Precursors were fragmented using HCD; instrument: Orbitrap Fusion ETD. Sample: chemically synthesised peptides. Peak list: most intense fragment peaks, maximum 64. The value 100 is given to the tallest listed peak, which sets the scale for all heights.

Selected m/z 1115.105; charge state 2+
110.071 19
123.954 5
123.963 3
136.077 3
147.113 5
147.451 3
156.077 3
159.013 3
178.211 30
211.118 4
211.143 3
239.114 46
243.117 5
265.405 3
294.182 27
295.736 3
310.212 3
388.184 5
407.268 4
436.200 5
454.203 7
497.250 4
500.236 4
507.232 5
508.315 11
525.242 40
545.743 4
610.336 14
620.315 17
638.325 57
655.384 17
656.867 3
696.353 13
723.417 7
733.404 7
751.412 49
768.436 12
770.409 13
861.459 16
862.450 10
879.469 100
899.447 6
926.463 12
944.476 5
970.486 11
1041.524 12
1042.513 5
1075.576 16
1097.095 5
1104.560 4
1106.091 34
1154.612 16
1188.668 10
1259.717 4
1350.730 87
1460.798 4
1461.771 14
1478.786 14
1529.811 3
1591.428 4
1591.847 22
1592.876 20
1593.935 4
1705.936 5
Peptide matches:
  HTSQAILQPVLAAEDFTIFK (confidence 0.99)
PTMs: none
Chemical formula: C103H161N25O30
Theoretical neutral mass: 2228.1841 Da
Share of listed intensity explained: 85%
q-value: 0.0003
Termini: one end was not made by the enzyme
Stretches of unproven order: H1-T2, S3-Q4, P9-V10
Fragment annotation: immonium H 110.071; y1 147.113; a2 211.118; b2 239.114; y2 294.182; PVL internal 310.212; TSQA internal 388.184; y3 407.268; b4-H2O 436.200; b4 454.203; a5 497.250; b5-H2O 507.232; y4 508.315; b5 525.242; a6 610.336; b6-H2O 620.315; b6 638.325; y5 655.384; b13-H2O 2+ 656.867; a7 723.417; b7-H2O 733.404; b7 751.412; y6 770.409; b16 2+ 861.459; b8-NH3 862.450; b8 879.469; y7 899.447; y8 970.486; y9 1041.524; y9 isotope 1042.513; b10 1075.576; precursor-H2O 2+ 1106.091; y10 1154.612; b11 1188.668; b12 1259.717; y12 1350.730; y13-H2O 1460.798; y13-NH3 1461.771; y13 1478.786; y14 1591.847; y14 isotope 1592.876